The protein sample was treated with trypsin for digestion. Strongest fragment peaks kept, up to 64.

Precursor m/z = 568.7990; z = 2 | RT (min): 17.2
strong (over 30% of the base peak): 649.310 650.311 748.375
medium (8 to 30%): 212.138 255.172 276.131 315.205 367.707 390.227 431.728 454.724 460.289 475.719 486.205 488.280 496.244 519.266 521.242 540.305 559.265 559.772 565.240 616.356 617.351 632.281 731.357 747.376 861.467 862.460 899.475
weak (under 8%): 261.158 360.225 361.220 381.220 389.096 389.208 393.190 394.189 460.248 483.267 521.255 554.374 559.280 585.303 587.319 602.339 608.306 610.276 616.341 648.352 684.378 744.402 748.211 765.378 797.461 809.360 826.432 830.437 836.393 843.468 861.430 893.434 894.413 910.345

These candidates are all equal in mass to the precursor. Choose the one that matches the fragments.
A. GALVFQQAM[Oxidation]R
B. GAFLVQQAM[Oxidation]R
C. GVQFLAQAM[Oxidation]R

GAFLVQQAM[Oxidation]R, candidate B. How many b and y ions does each candidate match? 6 for A, 9 for B and 4 for C.

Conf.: confident
Interpreted peaks:
276.131 b3
360.225 internal-FLV
393.190 y3
460.289 a5
488.280 b5
521.255 y4
616.341 b6
632.281 y5-NH3
649.310 y5
684.378 y6-CH4SO
731.357 y6-NH3
744.402 b7
748.375 y6
797.461 y7-CH4SO
861.467 y7